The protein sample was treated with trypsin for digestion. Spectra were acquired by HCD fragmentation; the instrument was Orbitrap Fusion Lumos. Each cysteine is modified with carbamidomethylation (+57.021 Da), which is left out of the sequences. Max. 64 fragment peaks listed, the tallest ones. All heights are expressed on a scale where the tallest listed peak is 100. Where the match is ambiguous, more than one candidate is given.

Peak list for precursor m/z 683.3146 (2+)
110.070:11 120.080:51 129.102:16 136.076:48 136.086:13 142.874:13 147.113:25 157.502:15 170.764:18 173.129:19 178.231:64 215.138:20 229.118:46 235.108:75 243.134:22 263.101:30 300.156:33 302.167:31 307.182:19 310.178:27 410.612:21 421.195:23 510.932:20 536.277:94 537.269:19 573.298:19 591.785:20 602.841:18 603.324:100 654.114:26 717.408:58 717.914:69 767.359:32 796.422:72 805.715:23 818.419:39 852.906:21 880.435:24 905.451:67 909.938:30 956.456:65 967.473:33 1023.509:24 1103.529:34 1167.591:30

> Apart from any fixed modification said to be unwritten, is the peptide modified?
None to report.

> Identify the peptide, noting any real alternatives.
DFFCLFPEYK
Certainty: near certain, 99%

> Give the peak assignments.
120.080 Imm-F; 129.102 y1-H2O; 136.076 Imm-Y; 147.113 y1; 235.108 a2; 263.101 b2; 310.178 y2; 536.277 y4; 796.422 y6; 956.456 y7; 1103.529 y8

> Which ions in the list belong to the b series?
b2.

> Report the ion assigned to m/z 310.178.
m/z 310.178 is identified as y2, representing the last 2 residues (YK), charge 1+.

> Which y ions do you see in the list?
y1, y2, y4, y6, y7 and y8.

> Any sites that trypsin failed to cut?
There are none.